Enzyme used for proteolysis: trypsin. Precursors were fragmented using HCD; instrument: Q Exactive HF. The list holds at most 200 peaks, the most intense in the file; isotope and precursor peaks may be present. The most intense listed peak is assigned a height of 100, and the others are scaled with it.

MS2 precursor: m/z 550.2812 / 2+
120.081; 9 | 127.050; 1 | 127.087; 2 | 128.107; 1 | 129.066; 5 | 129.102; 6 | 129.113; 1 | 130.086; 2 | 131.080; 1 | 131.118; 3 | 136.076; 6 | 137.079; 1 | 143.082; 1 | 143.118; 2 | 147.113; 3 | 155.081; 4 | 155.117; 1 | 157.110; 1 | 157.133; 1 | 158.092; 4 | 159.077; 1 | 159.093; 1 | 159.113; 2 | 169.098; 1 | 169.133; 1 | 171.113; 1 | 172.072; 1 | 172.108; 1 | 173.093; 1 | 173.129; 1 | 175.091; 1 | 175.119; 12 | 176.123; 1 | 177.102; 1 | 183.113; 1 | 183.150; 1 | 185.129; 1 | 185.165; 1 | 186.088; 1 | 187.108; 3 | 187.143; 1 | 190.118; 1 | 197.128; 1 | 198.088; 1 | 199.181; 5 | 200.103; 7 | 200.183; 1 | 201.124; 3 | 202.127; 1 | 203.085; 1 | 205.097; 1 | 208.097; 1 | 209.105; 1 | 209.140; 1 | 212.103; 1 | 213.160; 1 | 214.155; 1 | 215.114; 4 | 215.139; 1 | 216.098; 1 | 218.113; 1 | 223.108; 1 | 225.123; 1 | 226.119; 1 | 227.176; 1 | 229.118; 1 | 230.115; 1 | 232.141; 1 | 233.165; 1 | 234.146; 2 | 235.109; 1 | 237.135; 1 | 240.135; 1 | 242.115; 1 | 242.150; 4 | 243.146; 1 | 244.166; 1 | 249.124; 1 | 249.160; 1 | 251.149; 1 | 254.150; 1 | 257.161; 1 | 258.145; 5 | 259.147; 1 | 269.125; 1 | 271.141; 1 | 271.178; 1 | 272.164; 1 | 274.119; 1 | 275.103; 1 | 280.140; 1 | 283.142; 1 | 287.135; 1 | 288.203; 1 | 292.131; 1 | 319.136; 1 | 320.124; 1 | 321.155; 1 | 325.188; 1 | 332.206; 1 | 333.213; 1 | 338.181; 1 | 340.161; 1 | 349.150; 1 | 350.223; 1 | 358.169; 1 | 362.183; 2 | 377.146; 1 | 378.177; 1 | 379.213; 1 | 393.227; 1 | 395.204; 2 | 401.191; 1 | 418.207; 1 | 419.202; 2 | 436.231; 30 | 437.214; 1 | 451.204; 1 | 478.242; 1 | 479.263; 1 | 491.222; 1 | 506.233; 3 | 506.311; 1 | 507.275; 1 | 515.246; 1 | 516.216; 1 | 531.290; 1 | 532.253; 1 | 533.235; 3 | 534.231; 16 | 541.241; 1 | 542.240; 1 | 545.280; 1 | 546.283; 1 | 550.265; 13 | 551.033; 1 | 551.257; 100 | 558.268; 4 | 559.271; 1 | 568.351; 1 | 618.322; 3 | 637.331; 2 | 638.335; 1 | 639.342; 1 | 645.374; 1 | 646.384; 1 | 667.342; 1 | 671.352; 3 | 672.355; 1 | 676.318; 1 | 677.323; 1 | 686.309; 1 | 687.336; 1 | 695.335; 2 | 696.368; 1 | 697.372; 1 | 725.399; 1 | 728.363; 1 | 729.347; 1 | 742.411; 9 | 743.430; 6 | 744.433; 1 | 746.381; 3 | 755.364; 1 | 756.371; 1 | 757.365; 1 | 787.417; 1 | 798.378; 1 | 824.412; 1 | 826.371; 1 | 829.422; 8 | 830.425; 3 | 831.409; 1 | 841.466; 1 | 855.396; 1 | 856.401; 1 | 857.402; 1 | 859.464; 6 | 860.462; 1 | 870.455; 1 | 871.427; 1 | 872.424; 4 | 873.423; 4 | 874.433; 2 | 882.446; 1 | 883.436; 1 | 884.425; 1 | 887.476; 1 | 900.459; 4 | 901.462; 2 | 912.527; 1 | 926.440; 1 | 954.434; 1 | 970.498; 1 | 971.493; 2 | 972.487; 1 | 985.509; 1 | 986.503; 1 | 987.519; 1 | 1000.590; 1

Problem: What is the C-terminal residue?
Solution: Arginine, R.

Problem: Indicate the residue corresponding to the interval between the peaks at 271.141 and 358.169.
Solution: The observed gap, 87.028, agrees with the residue mass of serine (S), 87.032.

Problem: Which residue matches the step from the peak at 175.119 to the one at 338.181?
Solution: With a residue mass of 163.063, tyrosine (Y) matches the gap of 163.062.

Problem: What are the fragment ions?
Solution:
ion	m/z
b2	129.066
immonium R	129.113
immonium Y	136.076
immonium Y 13C	137.079
y1-H2O	157.110
y1-NH3	158.092
a3	172.108
y1	175.119
y1 13C	176.123
b3	200.103
internal-AAS-H2O	212.103
internal-AAS	230.115
a4	243.146
b4	271.141
y2-NH3	321.155
y2	338.181
b5-H2O	340.161
b5	358.169
y3-NH3	378.177
y3	395.204
y4-NH3	541.241
y4-NH3 13C	542.240
y4	558.268
y4 13C	559.271
y5	671.352
y5 13C	672.355
y7	829.422
y7 13C	830.425
y8-H2O	882.446
y8-NH3	883.436
y8	900.459
y8 13C	901.462
y9	971.493
y9 13C	972.487

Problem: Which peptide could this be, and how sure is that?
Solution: GAAASALYGYR
Estimated confidence: 0.99
Alternative assignments: none found

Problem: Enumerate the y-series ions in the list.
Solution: y1, y2, y3, y4, y5, y7, y8 and y9.

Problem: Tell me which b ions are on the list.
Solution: b2, b3, b4 and b5.

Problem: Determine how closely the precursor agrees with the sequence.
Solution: The error is +1.9 ppm, given a calculated m/z of 550.2802.